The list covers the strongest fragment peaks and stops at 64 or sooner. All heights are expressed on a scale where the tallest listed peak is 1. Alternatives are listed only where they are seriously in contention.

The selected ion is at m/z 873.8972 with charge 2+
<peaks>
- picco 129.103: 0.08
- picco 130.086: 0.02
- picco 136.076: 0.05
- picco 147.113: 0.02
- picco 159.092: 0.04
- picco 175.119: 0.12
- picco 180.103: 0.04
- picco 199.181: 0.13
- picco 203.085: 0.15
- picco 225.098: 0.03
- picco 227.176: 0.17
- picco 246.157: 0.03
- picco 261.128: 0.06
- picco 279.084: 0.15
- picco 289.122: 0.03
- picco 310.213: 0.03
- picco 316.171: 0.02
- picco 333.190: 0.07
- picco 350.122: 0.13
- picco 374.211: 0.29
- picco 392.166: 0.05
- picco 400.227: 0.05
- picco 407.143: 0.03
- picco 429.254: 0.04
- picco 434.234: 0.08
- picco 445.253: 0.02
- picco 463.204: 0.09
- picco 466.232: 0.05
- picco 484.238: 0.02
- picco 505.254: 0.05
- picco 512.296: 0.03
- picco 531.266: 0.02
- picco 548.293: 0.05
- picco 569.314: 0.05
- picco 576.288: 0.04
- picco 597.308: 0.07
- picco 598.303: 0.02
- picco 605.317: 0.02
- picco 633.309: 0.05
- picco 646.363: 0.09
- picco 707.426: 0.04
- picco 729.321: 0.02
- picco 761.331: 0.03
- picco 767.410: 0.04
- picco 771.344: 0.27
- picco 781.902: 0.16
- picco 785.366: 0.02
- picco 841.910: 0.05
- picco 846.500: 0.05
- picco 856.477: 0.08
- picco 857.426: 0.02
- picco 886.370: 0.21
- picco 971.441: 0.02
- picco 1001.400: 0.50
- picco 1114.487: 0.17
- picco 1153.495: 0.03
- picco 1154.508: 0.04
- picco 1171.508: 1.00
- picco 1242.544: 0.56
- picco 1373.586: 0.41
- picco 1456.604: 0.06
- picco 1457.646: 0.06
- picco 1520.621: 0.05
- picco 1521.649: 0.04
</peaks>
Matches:
1) LLM[Oxidation]MAGIDDC[Propionamide]YTSAR (very likely)
Modified residues: oxidation on M3 and propionamide on C10
Precursor mass error: +0.7 ppm
Intensity explained: 79%
Cleavages seen: 13 of 14
Protein match: Small ribosomal subunit protein uS5 (RPS2, P15880)
Location: 213-227
Order not fixed by the main ion series: none
Identified fragments:
- y10, 1171.508
- y11, 1242.544
- y8, 1001.400
- y12, 1373.586
- b3, 374.211
- y6, 771.344
- y7, 886.370
- y9, 1114.487
- b2, 227.176
- internal M[Oxidation]M, 279.084
- internal MA, 203.085
- a2, 199.181
- internal M[Oxidation]MA, 350.122
- y1, 175.119
- internal LM[Oxidation]MA, 463.204
- y4, 434.234
- y3, 333.190
- y5, 597.308
- internal LM[Oxidation], 261.128
- y13, 1520.621
- internal LM[Oxidation]M, 392.166
- b6-CH4SO, 569.314
- b4, 505.254
- imm(Y), 136.076
- a5, 548.293
- b6, 633.309
- b5, 576.288
- y10-H2O isotope, 1154.508
- b3-CH4SO, 310.213
- y2, 246.157
- y10-H2O, 1153.495
- internal M[Oxidation]MAG, 407.143
- a6, 605.317

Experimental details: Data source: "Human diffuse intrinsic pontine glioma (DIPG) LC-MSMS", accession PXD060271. Sample origin: Homo sapiens. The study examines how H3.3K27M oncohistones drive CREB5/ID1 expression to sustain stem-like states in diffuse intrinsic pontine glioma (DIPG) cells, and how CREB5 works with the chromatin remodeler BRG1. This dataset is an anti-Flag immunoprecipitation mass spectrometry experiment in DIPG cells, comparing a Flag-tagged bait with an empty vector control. Recorded for this sample: material: cells; extract: anti-Flag immunoprecipitation. Protease used: trypsin. Instrument: Q Exactive HF, HCD.